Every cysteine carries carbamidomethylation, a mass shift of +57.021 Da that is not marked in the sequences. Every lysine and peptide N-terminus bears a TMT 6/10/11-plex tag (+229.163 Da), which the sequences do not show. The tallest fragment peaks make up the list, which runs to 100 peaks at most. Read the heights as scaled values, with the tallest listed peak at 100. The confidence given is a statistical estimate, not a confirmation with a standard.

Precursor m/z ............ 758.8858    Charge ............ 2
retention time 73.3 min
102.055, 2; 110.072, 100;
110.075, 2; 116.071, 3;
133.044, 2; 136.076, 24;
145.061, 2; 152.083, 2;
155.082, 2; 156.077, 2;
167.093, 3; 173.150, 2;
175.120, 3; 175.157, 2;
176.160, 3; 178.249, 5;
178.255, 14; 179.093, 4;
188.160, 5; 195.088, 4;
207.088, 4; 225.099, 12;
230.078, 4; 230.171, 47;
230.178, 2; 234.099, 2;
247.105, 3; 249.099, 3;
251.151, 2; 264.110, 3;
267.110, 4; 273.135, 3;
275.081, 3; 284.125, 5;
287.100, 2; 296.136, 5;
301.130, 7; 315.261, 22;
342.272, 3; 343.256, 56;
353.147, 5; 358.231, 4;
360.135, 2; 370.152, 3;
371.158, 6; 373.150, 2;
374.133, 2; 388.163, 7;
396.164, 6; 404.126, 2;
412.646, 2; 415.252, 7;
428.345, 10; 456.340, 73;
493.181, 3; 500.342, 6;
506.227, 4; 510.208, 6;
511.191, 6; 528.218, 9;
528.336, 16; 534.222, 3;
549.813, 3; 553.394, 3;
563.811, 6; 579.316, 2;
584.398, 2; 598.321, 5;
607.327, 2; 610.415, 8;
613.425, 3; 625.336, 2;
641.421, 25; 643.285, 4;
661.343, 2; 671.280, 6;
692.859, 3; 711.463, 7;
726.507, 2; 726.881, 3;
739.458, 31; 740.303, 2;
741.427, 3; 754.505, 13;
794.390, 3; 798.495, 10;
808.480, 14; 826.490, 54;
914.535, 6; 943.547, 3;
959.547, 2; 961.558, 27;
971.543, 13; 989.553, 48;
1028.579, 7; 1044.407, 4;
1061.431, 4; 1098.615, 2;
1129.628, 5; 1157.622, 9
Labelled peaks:
m/z 110.072: imm(H)
m/z 456.340: b2
m/z 343.256: b1
m/z 826.490: b6
m/z 989.553: b7
m/z 230.171: intact tag
m/z 739.458: b5
m/z 961.558: a7
m/z 136.076: imm(Y)
m/z 315.261: a1
m/z 808.480: b6-H2O
m/z 971.543: b7-H2O
m/z 225.099: internal HS
m/z 798.495: a6
m/z 428.345: a2
m/z 528.218: y5
m/z 610.415: b4
m/z 301.130: internal YH
m/z 711.463: a5
m/z 388.163: internal SYH
m/z 671.280: internal PGESYH
m/z 510.208: y5-H2O
m/z 563.811: b8++
m/z 371.158: internal PGES
m/z 396.164: internal HSGN
m/z 511.191: y5-NH3
m/z 284.125: internal PGE
m/z 598.321: b9-H2O++
m/z 1044.407: y10-NH3
m/z 1061.431: y10
m/z 207.088: internal HS-H2O
m/z 230.078: y2-NH3
m/z 247.105: y2
m/z 273.135: internal YH-CO
m/z 692.859: b11++
m/z 534.222: internal PGESY
m/z 370.152: internal SYH-H2O
m/z 553.394: b3
m/z 145.061: internal SG
m/z 155.082: internal PG
m/z 374.133: y4-NH3
m/z 287.100: y3-NH3
m/z 102.055: imm(E)
m/z 607.327: b9++
m/z 373.150: y4-H2O
Sequence: LLPGESYHSGNN
Confidence: near certain, 99%
Modifications: only the fixed ones | Theoretical neutral mass: 1515.7521 Da | Intensity explained: 74% | Cleavages seen: 11 of 11 | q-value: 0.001 | Protein match: Uncharacterized protein (Dhaf_1264, B8G1A6) | Taxon: Desulfitobacterium hafniense | Precursor neutral mass: 1515.757 Da

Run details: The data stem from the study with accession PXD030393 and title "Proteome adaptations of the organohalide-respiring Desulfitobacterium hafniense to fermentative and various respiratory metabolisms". Source species: Desulfitobacterium hafniense DCB-2. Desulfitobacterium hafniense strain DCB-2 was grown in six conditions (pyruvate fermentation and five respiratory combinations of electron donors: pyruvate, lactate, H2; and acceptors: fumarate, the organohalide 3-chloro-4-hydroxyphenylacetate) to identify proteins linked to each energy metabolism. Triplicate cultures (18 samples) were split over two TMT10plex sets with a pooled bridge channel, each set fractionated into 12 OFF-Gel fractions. Digestion of the proteins employed trypsin. Instrument used: Orbitrap Fusion Lumos. Fragmentation used: HCD.